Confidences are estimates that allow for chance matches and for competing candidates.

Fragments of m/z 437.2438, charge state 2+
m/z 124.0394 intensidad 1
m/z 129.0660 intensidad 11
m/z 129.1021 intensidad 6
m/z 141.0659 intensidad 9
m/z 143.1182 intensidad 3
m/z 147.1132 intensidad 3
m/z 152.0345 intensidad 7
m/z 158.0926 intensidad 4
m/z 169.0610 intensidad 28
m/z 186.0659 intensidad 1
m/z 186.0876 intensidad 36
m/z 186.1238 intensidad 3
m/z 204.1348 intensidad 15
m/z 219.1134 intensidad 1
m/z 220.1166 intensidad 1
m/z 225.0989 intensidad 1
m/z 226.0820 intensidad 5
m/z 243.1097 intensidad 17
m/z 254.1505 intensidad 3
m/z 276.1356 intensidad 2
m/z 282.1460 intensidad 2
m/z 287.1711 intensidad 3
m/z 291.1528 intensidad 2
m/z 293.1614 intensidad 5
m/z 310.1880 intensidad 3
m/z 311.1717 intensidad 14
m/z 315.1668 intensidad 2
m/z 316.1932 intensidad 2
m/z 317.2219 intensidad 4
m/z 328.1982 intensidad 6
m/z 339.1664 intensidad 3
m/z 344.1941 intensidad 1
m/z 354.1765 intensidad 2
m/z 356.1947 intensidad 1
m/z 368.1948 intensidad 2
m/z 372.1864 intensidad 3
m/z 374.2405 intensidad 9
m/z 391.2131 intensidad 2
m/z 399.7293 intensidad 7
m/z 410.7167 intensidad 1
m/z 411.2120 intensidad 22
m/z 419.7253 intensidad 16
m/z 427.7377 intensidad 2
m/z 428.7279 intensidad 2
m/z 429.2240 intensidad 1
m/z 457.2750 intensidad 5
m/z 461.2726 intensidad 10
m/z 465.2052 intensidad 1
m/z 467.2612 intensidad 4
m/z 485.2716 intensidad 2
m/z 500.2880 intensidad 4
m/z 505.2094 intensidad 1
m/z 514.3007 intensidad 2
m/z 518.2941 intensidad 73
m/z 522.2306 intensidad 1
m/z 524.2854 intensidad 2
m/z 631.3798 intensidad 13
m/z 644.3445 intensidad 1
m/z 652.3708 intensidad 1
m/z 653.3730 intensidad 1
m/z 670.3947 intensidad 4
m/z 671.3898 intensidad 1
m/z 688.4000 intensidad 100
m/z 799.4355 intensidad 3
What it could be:
* GQGIGSGLGK	0.99
Modified residues: none; Precursor mass error: +1.7 ppm; Intensity explained: 72%; Precursor neutral mass: 872.473 Da
Ions assigned:
| m/z | ion |
|---|---|
| 129.10 | y1-H2O |
| 147.11 | y1 |
| 158.09 | a2 |
| 169.06 | b2-NH3 |
| 186.09 | b2 |
| 186.12 | y2-H2O |
| 204.13 | y2 |
| 225.10 | b3-H2O |
| 226.08 | b3-NH3 |
| 243.11 | b3 |
| 315.17 | internal-GIGS |
| 316.19 | y7^2 |
| 317.22 | y3 |
| 328.20 | a4 |
| 339.17 | b4-NH3 |
| 356.19 | b4 |
| 374.24 | y4 |
| 399.73 | y9-H2O^2 |
| 428.73 | parent-NH3^2 |
| 461.27 | y5 |
| 500.29 | y6-H2O |
| 518.29 | y6 |
| 631.38 | y7 |
| 670.39 | y8-H2O |
| 688.40 | y8 |
| 799.44 | y9-NH3 |

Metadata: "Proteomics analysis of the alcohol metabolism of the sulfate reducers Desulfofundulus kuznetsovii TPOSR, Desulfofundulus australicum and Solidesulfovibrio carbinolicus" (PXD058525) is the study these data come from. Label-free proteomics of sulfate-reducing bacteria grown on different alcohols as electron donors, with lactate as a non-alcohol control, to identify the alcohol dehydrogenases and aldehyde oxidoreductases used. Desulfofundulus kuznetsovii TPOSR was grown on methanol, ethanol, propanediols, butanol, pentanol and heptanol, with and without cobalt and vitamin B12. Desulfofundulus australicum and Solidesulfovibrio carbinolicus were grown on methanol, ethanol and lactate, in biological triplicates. Sample conditions: organism: Desulfofundulus kuznetsovii; strain: TPOSR; material: cells; genotype: wild type; treatment: electron donor: butanol; dose: 5 mM; medium: sulfate basal medium with cobalt and vitamin B12; time: mid-exponential phase; setting: 55 °C. Proteolytic enzyme: trypsin. Data were collected with HCD fragmentation on Orbitrap Exploris 480.